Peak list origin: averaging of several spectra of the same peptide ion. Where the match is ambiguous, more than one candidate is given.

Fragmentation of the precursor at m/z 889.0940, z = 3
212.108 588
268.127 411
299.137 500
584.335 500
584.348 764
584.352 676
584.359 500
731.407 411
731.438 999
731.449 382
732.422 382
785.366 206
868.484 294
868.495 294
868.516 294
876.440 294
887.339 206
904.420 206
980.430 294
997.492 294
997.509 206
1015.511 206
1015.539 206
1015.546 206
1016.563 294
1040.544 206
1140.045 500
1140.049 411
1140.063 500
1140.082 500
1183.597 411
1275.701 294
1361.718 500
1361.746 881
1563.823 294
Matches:
* ASAASPTSTDAAAAMSSATFHFPAAAVR, probability 60%
* anything else, probability 40%
Explained peaks:
212.108: b(3)-H2O
584.352: y(6)
731.407: y(7)
732.422: y(7)+i
868.484: y(8)
1015.546: y(9)
1361.718: y(13)
1563.823: y(15)

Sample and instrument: The analysed material came from Zea mays. Acquired with CID fragmentation.